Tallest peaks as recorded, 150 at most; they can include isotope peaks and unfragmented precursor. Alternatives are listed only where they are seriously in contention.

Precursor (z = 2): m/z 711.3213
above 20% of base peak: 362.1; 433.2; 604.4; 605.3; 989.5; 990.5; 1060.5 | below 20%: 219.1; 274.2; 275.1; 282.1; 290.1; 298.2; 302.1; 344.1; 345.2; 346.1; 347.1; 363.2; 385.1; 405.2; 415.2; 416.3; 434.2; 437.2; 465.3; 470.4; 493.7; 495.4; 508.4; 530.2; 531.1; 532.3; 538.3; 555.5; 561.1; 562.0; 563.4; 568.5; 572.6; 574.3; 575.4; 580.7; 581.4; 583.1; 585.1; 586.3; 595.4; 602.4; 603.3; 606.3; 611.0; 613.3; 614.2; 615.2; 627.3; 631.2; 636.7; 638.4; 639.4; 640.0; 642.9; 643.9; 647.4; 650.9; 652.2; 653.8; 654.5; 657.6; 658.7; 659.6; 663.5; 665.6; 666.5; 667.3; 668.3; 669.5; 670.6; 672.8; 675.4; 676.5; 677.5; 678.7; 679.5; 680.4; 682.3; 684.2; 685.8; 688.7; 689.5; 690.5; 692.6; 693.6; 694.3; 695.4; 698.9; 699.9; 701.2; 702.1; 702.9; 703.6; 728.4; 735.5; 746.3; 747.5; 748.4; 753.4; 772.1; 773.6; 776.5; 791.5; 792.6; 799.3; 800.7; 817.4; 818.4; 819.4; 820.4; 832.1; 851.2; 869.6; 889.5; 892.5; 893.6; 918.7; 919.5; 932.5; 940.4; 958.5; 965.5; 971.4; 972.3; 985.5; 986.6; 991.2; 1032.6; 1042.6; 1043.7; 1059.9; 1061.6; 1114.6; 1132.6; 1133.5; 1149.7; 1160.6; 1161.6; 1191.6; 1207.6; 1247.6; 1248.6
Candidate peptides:
- DVM(+15.99)APTDAPAFDR, confident
PTMs: oxidation on M3 | Calculated mass: 1420.6293 Da | Mass error: -0.9 ppm | Explained intensity: 65% | Bond coverage: 10 of 12 | Residues whose order the peaks leave open: P9-A10, D12-R13
Peak annotations: y2 at 290.1 | b3-H2O at 344.1 | b3 at 362.1 | b3 isotope at 363.2 | b4 at 433.2 | b4 isotope at 434.2 | y3 at 437.2 | y9++ at 495.4 | a6 at 603.3 | y11++ at 604.4 | y5 at 605.3 | y5 isotope at 606.3 | b6 at 631.2 | y12++ at 653.8 | y6 at 676.5 | y6 isotope at 677.5 | b7 at 746.3 | y7 at 791.5 | y7 isotope at 792.6 | b8-H2O at 799.3 | b8 at 817.4 | b8 isotope at 818.4 | y8 at 892.5 | y8 isotope at 893.6 | y9 at 989.5 | y9 isotope at 990.5 | y10 at 1060.5 | y10 isotope at 1061.6 | b11 at 1132.6 | b11 isotope at 1133.5

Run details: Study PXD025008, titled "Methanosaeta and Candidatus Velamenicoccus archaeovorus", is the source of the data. Conditions of this sample: run type: fraction series; organism: Methanosaeta and Candidatus Velamenicoccus archaeovorus (enrichment culture); material: cells; medium: methanogenic medium with limonene as carbon source; extract: 10 000 S pellet (10kS cells); fraction: gel slice 01. Enzyme used for proteolysis: trypsin. Measured on LTQ Orbitrap Velos (CID). Low-resolution MS/MS; allow 0.5 m/z on fragment masses.